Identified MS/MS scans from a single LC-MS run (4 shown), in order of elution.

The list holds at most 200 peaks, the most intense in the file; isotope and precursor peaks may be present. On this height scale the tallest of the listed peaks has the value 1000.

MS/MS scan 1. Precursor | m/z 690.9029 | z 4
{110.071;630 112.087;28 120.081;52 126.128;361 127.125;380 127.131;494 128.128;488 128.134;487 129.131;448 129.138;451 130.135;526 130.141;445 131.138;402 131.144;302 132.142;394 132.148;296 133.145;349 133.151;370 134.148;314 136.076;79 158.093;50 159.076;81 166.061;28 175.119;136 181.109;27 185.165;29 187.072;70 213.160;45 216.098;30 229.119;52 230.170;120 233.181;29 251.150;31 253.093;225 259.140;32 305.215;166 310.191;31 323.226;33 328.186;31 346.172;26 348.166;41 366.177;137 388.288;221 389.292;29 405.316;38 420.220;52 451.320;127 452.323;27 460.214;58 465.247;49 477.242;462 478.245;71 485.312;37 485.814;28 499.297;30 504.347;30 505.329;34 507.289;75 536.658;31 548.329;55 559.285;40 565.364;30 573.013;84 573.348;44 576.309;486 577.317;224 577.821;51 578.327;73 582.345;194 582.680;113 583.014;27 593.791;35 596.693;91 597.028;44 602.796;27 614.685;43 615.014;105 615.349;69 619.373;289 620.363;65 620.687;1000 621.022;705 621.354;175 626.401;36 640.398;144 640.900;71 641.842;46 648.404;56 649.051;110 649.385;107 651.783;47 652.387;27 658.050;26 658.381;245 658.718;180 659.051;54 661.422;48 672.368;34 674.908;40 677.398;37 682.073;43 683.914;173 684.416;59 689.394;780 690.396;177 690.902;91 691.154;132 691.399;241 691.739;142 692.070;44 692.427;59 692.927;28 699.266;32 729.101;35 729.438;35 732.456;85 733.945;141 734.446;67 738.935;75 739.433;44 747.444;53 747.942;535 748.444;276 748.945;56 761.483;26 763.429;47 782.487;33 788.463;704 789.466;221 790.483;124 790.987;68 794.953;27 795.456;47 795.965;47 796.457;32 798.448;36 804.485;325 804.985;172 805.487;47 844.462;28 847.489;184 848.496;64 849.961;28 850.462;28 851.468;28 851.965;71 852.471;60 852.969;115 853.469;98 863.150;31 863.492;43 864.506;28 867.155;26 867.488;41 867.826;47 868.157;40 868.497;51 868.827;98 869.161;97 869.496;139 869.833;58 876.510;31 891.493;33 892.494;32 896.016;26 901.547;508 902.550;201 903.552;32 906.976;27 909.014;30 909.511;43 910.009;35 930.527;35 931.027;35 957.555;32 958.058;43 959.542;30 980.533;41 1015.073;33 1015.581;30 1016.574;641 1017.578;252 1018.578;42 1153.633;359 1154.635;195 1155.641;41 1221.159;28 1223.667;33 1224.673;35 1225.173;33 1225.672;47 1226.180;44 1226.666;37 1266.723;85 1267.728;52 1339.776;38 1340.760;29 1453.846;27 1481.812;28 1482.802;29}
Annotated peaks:
- 110.07: imm(H)
- 112.09: imm(R-NH3)
- 126.13: tag reporter
- 127.13: tag reporter
- 127.13: tag reporter
- 128.13: tag reporter
- 128.13: tag reporter
- 129.13: tag reporter
- 129.14: tag reporter
- 130.14: tag reporter
- 130.14: tag reporter
- 131.14: tag reporter
- 131.14: tag reporter
- 132.14: tag reporter
- 132.15: tag reporter
- 133.15: tag reporter
- 133.15: tag reporter
- 134.15: tag reporter
- 158.09: y(1)-NH3
- 159.08: a(2)
- 175.12: y(1)
- 185.17: internal IV-CO
- 187.07: b(2)
- 213.16: internal IV
- 216.10: internal SQ
- 229.12: internal LD
- 251.15: internal IH
- 253.09: internal HD
- 259.14: y(2)-NH3
- 305.22: whole tag
- 310.19: b(3)++
- 328.19: internal DIV
- 346.17: y(3)-NH3
- 366.18: internal IHD
- 420.22: y(4)
- 460.21: y(5)-NH3
- 465.25: internal HDIV
- 477.24: y(5)
- 478.25: y(5) iso1
- 504.35: internal AK(+304.21)
- 536.66: b(9)+++
- 559.29: y(6)-NH3
- 576.31: y(6)
- 577.32: y(6) iso1
- 582.35: b(10)+++
- 582.68: b(10)+++ iso1
- 583.01: b(10)+++ iso2
- 619.37: b(3)
- 620.69: b(11)+++
- 621.02: b(11)+++ iso1
- 621.35: b(11)+++ iso2
- 640.40: b(6)++
- 640.90: b(6)++ iso1
- 648.40: internal K(+304.21)SQ
- 658.38: b(12)+++
- 658.72: b(12)+++ iso1
- 659.05: b(12)+++ iso2
- 661.42: internal K(+304.21)LD
- 672.37: y(7)-NH3
- 674.91: b(7)-H2O++
- 683.91: b(7)++
- 684.42: b(7)++ iso1
- 690.90: precursor++++
- 691.15: precursor++++ iso1
- 691.40: precursor++++ iso2
- 729.10: b(14)+++
- 729.44: b(14)+++ iso1
- 732.46: b(4)
- 738.94: b(8)-H2O++
- 739.43: b(8)-H2O++ iso1
- 747.94: b(8)++
- 748.44: b(8)++ iso1
- 748.95: b(8)++ iso2
- 761.48: internal K(+304.21)SQI
- 763.43: internal DK(+304.21)SQ
- 788.46: y(8)
- 789.47: y(8) iso1
- 804.49: b(9)++
- 804.99: b(9)++ iso1
- 805.49: b(9)++ iso2
- 847.49: b(5)
- 848.50: b(5) iso1
- 901.55: y(9)
- 902.55: y(9) iso1
- 903.55: y(9) iso2
- 930.53: b(11)++
- 931.03: b(11)++ iso1
- 957.56: y(15)++
- 958.06: y(15)++ iso1
- 1015.07: y(16)++
- 1015.58: y(16)++ iso1
- 1016.57: y(10)
- 1017.58: y(10) iso1
- 1018.58: y(10) iso2
- 1153.63: y(11)
- 1154.64: y(11) iso1
- 1155.64: y(11) iso2
- 1266.72: y(12)
- 1267.73: y(12) iso1
- 1481.81: y(14)
- 1482.80: y(14) iso1
Suggested sequence: DAK(+304.21)LDK(+304.21)SQIHDIVLVGGSTR
Estimated probability: 99%
Mass error: +1.2 ppm | Intensity explained: 76% | Protein match: Heat shock cognate 71 kDa protein (HSPA8, P11142) | Observed mass: 2759.582 Da | Stretches of unproven order: D1-A2, V13-L14, G17-T19

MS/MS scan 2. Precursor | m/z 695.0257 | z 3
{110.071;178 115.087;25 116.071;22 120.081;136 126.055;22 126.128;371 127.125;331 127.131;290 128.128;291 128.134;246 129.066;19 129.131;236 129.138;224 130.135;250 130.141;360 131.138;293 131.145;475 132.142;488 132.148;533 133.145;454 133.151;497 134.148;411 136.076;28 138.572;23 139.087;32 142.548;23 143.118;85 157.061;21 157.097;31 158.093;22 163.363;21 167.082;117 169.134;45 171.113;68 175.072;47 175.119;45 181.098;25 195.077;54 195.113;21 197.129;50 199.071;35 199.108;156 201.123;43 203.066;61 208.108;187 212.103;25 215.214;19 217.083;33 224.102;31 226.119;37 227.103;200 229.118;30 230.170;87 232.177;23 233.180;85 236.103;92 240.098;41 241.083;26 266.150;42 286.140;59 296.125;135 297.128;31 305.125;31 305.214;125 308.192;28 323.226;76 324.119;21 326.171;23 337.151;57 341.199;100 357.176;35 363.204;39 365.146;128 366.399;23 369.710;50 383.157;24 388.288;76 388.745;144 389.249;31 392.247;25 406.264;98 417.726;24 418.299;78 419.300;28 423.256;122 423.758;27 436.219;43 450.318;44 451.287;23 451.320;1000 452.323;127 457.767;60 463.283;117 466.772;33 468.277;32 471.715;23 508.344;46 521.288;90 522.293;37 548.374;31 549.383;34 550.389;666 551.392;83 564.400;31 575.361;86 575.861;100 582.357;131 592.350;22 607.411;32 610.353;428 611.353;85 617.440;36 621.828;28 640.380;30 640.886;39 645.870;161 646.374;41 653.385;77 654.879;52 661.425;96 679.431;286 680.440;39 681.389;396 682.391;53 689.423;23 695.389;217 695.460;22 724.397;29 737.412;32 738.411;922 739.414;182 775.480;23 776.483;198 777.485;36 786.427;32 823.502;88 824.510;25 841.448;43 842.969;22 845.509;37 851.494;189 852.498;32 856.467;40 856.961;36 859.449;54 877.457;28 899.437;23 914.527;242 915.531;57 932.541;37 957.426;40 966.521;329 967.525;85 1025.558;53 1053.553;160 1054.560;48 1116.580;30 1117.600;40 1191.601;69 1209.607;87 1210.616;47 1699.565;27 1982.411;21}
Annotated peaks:
- 120.08: imm(F)
- 126.13: tag reporter
- 127.13: tag reporter
- 127.13: tag reporter
- 128.13: tag reporter
- 128.13: tag reporter
- 129.07: internal AG
- 129.13: tag reporter
- 129.14: tag reporter
- 130.14: tag reporter
- 130.14: tag reporter
- 131.14: tag reporter
- 131.15: tag reporter
- 132.14: tag reporter
- 132.15: tag reporter
- 133.15: tag reporter
- 133.15: tag reporter
- 134.15: tag reporter
- 143.12: internal GI-CO
- 157.06: internal SS-H2O
- 171.11: internal GI
- 175.07: internal SS
- 199.11: internal PE-CO
- 201.12: internal ID-CO
- 203.07: internal DS
- 227.10: internal PE
- 229.12: internal ID
- 286.14: internal GID
- 305.21: whole tag
- 326.17: internal PEV
- 357.18: internal AGID
- 388.75: y(4)++
- 389.25: y(4)++ iso1
- 406.26: b(1)
- 423.26: y(5)-H3PO4++
- 423.76: y(5)-H3PO4++ iso1
- 451.32: y(1)
- 452.32: y(1) iso1
- 463.28: b(2)
- 466.77: y(6)-H3PO4++
- 550.39: y(2)
- 551.39: y(2) iso1
- 582.36: a(3)
- 610.35: b(3)
- 611.35: b(3) iso1
- 661.43: y(3)-H2O
- 679.43: y(3)
- 680.44: y(3) iso1
- 681.39: b(4)
- 682.39: b(4) iso1
- 738.41: b(5)
- 739.41: b(5) iso1
- 776.48: y(4)
- 777.49: y(4) iso1
- 823.50: a(6)
- 824.51: a(6) iso1
- 845.51: y(5)-H3PO4
- 851.49: b(6)
- 852.50: b(6) iso1
- 932.54: y(6)-H3PO4
- 966.52: b(7)
- 967.53: b(7) iso1
- 1025.56: a(8)
- 1053.55: b(8)
- 1054.56: b(8) iso1
- 1209.61: b(10)-H3PO4
- 1210.62: b(10)-H3PO4 iso1
Suggested sequence: (+304.21)-TGFAGIDSSS(+79.97)PEVK(+304.21)
Estimated probability: 95%
Mass error: +1.0 ppm | Intensity explained: 73% | Protein match: Poly(rC)-binding protein 1 (PCBP1, Q15365) | Observed mass: 2082.055 Da | Stretches of unproven order: S9-S10

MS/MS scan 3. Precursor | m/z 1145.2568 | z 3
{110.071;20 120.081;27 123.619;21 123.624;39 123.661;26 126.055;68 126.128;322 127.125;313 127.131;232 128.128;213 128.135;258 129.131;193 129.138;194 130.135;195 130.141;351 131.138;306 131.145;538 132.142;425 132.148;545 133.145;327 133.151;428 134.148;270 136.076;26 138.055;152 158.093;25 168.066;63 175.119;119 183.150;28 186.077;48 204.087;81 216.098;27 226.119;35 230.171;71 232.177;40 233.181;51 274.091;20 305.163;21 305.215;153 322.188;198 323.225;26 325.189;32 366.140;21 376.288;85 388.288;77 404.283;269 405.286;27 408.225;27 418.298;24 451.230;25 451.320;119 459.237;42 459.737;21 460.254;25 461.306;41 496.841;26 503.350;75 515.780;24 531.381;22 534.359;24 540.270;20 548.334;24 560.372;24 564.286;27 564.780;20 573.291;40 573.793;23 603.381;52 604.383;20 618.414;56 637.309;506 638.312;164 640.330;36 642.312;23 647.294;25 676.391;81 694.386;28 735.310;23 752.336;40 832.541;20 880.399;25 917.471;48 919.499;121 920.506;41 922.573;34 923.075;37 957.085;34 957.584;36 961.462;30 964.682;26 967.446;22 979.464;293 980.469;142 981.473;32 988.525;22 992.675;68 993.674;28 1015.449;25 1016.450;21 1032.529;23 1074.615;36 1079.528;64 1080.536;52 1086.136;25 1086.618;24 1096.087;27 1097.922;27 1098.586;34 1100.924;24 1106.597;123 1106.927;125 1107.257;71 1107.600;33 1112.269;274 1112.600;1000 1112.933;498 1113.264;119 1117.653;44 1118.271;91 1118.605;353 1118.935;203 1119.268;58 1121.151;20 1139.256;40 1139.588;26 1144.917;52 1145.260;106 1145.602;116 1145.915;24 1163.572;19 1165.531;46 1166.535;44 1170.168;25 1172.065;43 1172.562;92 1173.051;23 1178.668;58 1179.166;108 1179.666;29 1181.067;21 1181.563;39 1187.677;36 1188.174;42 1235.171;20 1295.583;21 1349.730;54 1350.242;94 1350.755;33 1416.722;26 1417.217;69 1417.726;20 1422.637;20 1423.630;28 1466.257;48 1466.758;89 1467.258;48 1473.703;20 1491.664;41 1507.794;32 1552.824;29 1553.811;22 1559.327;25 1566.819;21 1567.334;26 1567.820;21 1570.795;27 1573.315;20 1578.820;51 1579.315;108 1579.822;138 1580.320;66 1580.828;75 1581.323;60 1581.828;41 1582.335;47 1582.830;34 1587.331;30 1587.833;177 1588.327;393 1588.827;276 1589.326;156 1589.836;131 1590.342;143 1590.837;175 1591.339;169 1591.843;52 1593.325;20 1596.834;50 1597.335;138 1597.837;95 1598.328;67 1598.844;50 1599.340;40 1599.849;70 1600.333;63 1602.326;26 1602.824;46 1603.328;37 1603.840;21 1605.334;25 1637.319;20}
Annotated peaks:
- 120.08: imm(F)
- 126.13: tag reporter
- 127.13: tag reporter
- 127.13: tag reporter
- 128.13: tag reporter
- 128.14: tag reporter
- 129.13: tag reporter
- 129.14: tag reporter
- 130.14: tag reporter
- 130.14: tag reporter
- 131.14: tag reporter
- 131.15: tag reporter
- 132.14: tag reporter
- 132.15: tag reporter
- 133.15: tag reporter
- 133.15: tag reporter
- 134.15: tag reporter
- 158.09: y(1)-NH3
- 175.12: y(1)
- 226.12: y(3)++
- 305.16: y(2)-NH3
- 305.22: whole tag
- 322.19: y(2)
- 376.29: a(1)
- 404.28: b(1)
- 405.29: b(1) iso1
- 451.23: y(3)
- 496.84: b(4)++
- 503.35: b(2)
- 560.37: b(3)
- 637.31: y(4)
- 638.31: y(4) iso1
- 735.31: y(5)-NH3
- 752.34: y(5)
- 880.40: y(6)
- 922.57: b(12)++
- 923.08: b(12)++ iso1
- 957.09: b(13)-H3PO4++
- 957.58: b(13)-H3PO4++ iso1
- 961.46: y(7)-H2O
- 964.68: a(4)
- 967.45: y(16)-H3PO4++
- 979.46: y(7)
- 980.47: y(7) iso1
- 981.47: y(7) iso2
- 992.68: b(4)
- 993.67: b(4) iso1
- 1112.27: precursor-H3PO4+++
- 1112.60: precursor-H3PO4+++ iso1
- 1112.93: precursor-H3PO4+++ iso2
- 1113.26: precursor-H3PO4+++ iso3
- 1121.15: b(16)-H3PO4++
- 1139.26: precursor-NH3+++
- 1139.59: precursor-NH3+++ iso1
- 1144.92: precursor+++
- 1145.26: precursor+++ iso1
- 1145.60: precursor+++ iso2
- 1165.53: y(9)
- 1166.54: y(9) iso1
- 1172.07: y(20)-H3PO4++
- 1172.56: y(20)-H3PO4++ iso1
- 1178.67: b(17)-H3PO4++
- 1179.17: b(17)-H3PO4++ iso1
- 1179.67: b(17)-H3PO4++ iso2
- 1416.72: y(22)-H3PO4++
- 1417.22: y(22)-H3PO4++ iso1
- 1417.73: y(22)-H3PO4++ iso2
- 1422.64: y(11)
- 1423.63: y(11) iso1
- 1466.26: y(23)-H3PO4++
- 1466.76: y(23)-H3PO4++ iso1
- 1467.26: y(23)-H3PO4++ iso2
- 1491.66: y(12)-H3PO4
Suggested sequence: (+304.21)-VVGK(+304.21)PAQLGTQRS(+79.97)QEADVQDWEFR via the M+1 peak
Estimated probability: 98%
Intensity explained: 60% | Protein match: 182 kDa tankyrase-1-binding protein (TNKS1BP1, Q9C0C2) | Observed mass: 3432.749 Da (M+1 peak) | Stretches of unproven order: P5-R12, Q14-E15, A16-D17

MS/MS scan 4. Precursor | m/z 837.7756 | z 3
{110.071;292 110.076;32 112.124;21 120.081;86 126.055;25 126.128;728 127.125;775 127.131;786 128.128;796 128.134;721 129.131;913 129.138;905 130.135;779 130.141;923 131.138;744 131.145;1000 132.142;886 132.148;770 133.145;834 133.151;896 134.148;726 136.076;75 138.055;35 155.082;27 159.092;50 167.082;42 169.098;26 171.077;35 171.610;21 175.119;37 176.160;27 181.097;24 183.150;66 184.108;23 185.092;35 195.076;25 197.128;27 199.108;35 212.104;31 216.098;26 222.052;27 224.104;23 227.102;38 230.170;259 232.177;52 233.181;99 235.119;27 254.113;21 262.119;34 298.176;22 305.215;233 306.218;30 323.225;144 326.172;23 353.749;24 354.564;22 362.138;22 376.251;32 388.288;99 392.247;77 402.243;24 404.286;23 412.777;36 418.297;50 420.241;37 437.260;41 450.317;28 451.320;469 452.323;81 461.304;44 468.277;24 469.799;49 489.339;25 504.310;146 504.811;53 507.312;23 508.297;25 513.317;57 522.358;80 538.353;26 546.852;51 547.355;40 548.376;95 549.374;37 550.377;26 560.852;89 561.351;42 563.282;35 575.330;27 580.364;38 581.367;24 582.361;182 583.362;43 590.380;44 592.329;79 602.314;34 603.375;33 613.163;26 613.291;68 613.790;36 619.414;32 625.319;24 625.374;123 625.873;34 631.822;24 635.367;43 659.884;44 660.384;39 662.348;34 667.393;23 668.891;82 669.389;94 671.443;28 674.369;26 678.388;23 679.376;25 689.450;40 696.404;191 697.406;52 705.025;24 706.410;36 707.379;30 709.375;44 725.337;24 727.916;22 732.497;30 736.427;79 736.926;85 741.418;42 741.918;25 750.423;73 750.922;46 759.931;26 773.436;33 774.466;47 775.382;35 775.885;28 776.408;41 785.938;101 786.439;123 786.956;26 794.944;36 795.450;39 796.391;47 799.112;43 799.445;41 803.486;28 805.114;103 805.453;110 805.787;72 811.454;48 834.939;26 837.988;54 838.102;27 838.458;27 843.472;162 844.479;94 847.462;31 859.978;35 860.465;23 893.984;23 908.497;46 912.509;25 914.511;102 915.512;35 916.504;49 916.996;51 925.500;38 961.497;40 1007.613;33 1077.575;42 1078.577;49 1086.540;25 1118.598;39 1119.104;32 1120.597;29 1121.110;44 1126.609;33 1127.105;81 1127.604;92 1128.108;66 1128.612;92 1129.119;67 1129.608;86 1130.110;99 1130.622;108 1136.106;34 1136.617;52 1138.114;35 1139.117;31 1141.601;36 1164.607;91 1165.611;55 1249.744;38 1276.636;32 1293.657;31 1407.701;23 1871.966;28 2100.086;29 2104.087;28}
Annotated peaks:
- 120.08: imm(F)
- 126.13: tag reporter
- 127.13: tag reporter
- 127.13: tag reporter
- 128.13: tag reporter
- 128.13: tag reporter
- 129.13: tag reporter
- 129.14: tag reporter
- 130.14: tag reporter
- 130.14: tag reporter
- 131.14: tag reporter
- 131.15: tag reporter
- 132.14: tag reporter
- 132.15: tag reporter
- 133.15: tag reporter
- 133.15: tag reporter
- 134.15: tag reporter
- 136.08: imm(Y)
- 305.22: whole tag
- 306.22: whole tag iso1
- 392.25: b(1)
- 412.78: b(2)++
- 451.32: y(1)
- 452.32: y(1) iso1
- 469.80: b(3)++
- 504.31: b(4)-H3PO4++
- 504.81: b(4)-H3PO4++ iso1
- 560.85: b(5)-H3PO4++
- 561.35: b(5)-H3PO4++ iso1
- 582.36: y(2)
- 583.36: y(2) iso1
- 625.37: b(6)-H3PO4++
- 625.87: b(6)-H3PO4++ iso1
- 668.89: b(7)-H3PO4++
- 669.39: b(7)-H3PO4++ iso1
- 674.37: b(6)++
- 679.38: y(3)-NH3
- 696.40: y(3)
- 697.41: y(3) iso1
- 750.42: b(8)-H3PO4++
- 750.92: b(8)-H3PO4++ iso1
- 785.94: b(9)-H3PO4++
- 786.44: b(9)-H3PO4++ iso1
- 805.11: precursor-H3PO4+++
- 805.45: precursor-H3PO4+++ iso1
- 805.79: precursor-H3PO4+++ iso2
- 843.47: y(4)
- 844.48: y(4) iso1
- 914.51: y(5)
- 915.51: y(5) iso1
- 916.50: b(11)-H3PO4++
- 1007.61: b(4)-H3PO4
- 1077.58: y(6)
- 1078.58: y(6) iso1
- 1164.61: y(7)
- 1165.61: y(7) iso1
- 1249.74: b(6)-H3PO4
- 1293.66: y(8)
Suggested sequence: (+304.21)-SK(+304.21)NS(+79.97)LESYAFNMK(+304.21)
Estimated probability: 99%
Mass error: -0.5 ppm | Intensity explained: 73% | Protein match: Heat shock cognate 71 kDa protein (HSPA8, P11142) | Observed mass: 2510.305 Da | Stretches of unproven order: S4-L5

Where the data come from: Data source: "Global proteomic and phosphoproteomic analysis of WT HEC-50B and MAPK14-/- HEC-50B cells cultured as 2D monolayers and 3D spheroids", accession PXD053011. Origin (species): Homo sapiens. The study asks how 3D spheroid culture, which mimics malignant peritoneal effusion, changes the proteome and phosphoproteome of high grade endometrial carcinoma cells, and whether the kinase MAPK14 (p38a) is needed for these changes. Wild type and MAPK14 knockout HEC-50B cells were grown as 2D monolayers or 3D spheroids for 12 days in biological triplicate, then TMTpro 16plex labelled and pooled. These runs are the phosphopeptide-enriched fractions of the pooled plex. Conditions of this sample: strain: HEC-50B; material: cells; time: 12 days culture; extract: phosphopeptides (Fe-NTA enrichment); mixed conditions: wild type and MAPK14 knockout, 2D monolayer and 3D spheroid; fraction: 3. Protein cleavage by trypsin. Fragmentation was carried out by HCD, with Orbitrap Exploris 480 as the instrument.